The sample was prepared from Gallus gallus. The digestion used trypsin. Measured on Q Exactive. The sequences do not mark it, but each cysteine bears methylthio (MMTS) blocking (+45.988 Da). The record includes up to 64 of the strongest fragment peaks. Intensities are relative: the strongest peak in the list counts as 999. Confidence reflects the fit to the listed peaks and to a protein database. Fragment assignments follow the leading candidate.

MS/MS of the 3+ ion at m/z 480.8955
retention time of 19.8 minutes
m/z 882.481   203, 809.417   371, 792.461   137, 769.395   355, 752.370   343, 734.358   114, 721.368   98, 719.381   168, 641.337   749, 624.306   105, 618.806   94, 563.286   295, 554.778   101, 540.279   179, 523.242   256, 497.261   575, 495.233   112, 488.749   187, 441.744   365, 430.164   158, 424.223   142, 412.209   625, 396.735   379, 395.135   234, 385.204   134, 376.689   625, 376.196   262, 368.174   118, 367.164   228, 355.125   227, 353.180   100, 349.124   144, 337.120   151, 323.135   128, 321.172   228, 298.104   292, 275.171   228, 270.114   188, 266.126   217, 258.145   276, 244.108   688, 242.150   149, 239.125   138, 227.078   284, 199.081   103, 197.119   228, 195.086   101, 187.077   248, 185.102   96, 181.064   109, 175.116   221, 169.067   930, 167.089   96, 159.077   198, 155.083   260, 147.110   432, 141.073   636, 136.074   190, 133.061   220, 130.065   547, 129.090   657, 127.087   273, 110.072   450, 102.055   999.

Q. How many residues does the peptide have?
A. Residues: 12.

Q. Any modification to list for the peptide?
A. The answer is no.

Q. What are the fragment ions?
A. a1 (102.055), y5 (641.337), y6-NH3^2 (376.689), y8-NH3^2 (497.261), imm(H) (110.072), y1 (147.110), y7^2 (441.744), y6 (769.395), y6-NH3 (752.370), y9^2 (563.286), b3-H2O (298.104), y2-NH3 (258.145), y6-H2O^2 (376.196), y5^2 (321.172), y2 (275.171), int QH (266.126), y7 (882.481), a2 (159.077), int QL (242.150), y6^2 (385.204), int QTQH (495.233), y5-NH3 (624.306), y9-NH3^2 (554.778), y10-H2O^2 (618.806)

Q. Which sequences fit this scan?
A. EGEDQLQTQHQK
ID confidence: near certain, 99%
Lower-ranked matches: n/a

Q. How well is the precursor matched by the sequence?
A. +0.4 ppm, based on a calculated m/z of 480.8953.

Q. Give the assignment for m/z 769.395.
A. Peak m/z 769.395 -> y6: the last 6 residues (QTQHQK), charge 1+.

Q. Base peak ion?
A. The ion at m/z 102.055 is a1, corresponding to the first residue (E), charge 1+, minus CO.

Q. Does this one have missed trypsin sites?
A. Missed cleavages: none.